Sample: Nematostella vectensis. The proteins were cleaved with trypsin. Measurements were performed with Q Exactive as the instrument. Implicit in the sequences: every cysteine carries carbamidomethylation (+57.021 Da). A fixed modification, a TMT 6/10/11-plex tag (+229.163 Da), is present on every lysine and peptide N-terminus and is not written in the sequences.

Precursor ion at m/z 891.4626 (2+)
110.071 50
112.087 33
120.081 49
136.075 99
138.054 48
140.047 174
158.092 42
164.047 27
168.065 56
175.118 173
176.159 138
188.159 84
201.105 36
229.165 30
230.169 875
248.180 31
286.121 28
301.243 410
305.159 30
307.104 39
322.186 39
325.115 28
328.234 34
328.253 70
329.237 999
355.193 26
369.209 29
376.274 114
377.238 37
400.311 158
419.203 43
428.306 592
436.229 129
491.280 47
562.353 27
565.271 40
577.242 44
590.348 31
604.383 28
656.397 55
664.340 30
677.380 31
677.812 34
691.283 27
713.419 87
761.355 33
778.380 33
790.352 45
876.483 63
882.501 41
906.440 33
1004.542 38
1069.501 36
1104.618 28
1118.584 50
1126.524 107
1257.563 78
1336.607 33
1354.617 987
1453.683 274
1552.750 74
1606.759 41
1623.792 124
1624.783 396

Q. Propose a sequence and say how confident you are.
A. VVPMGYQNVENFR
Match probability: 99%

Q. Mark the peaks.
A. imm(R-NH3) (112.087); imm(F) (120.081); imm(Y) (136.075); y1-NH3 (158.092); y1 (175.118); whole tag (230.169); internal PMG (286.121); a1 (301.243); y2-NH3 (305.159); y2 (322.186); b1 (329.237); a2 (400.311); y3-NH3 (419.203); b2 (428.306); y3 (436.229); y4 (565.271); internal PMGYQ (577.242); b4 (656.397); y5 (664.340); y11^2 (677.812); internal PMGYQN (691.283); b5 (713.419); y6-NH3 (761.355); y6 (778.380); b6 (876.483); y7 (906.440); b7 (1004.542); y8 (1069.501); b8 (1118.584); y9 (1126.524); y10 (1257.563); y11-H2O (1336.607); y11 (1354.617); y12 (1453.683)

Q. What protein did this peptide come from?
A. JmjC domain-containing protein (NEMVEDRAFT_v1g248390, A7T0R8), residues 278 to 290.

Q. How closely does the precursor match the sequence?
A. Theory gives m/z 891.4639; the error is then -1.5 ppm.